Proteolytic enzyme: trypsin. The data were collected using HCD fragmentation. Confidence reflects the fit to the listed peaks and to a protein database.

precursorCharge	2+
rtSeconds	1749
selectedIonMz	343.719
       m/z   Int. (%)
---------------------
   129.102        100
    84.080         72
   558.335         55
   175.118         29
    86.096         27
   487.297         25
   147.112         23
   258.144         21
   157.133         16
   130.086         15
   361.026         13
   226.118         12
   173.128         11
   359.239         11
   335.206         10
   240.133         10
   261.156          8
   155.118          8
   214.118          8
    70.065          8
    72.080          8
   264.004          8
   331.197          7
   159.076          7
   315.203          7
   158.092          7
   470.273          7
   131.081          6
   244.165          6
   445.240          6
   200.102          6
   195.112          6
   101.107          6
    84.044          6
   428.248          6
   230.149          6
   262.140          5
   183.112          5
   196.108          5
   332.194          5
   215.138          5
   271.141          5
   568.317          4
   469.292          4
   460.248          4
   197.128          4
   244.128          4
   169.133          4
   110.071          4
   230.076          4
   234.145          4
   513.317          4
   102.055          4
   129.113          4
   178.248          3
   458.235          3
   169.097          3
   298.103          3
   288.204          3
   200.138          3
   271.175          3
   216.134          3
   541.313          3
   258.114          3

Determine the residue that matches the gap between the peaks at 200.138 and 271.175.
The gap amounts to 71.037; the matching residue is alanine (A) at residue mass 71.037.

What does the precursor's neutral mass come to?
M = (m/z − 1.00728) × 2 = 685.423 Da.

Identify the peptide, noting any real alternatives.
KAAGLAR
Estimated probability: 90%
Lower-ranked matches: none found

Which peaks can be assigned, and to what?
y1 (175.118) | y3 (359.239) | y5 (487.297) | y6 (558.335) | b2 (200.138) | b3 (271.175) | y1-17 (158.092) | y5-17 (470.273) | y6-17 (541.313) | b2-17 (183.112) | a1 (101.107) | p-17^2+ (335.206) | internal AAG (200.102) | Imm-K-17 (84.080) | Imm-L/I (86.096) | Imm-R (129.113)